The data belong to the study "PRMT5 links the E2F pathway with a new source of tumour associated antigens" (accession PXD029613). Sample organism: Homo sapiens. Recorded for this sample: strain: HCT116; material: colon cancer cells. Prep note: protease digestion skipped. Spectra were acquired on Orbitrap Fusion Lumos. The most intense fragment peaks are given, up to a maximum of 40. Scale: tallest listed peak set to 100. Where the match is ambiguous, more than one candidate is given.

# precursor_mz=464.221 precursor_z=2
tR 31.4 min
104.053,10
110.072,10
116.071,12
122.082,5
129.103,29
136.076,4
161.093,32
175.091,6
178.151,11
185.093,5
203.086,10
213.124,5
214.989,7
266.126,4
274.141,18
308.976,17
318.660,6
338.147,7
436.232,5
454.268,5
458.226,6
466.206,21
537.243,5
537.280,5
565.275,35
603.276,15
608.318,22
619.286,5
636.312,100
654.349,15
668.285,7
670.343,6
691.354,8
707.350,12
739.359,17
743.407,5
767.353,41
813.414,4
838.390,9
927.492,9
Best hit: AEHQVAMAA
Est. probability: 99%
Molecular formula: C38H62N12O13S; Calculated mass: 926.4280 Da; Bonds covered: 6 of 8; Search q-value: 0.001; Species: Homo sapiens; Residues whose order the peaks leave open: A1-H3
Peak annotations:
b6+	636.312
b7+	767.353
b5+	565.275
y2+	161.093
a6+	608.318
b4+	466.206
a7+	739.359
immonium M	104.053
immonium H	110.072
int AM	203.086
b8+	838.390
b3+	338.147
int AM-CO	175.091
b6++	318.660
int HQVA	436.232
a5+	537.280
b6-NH3+	619.286
int HQ	266.126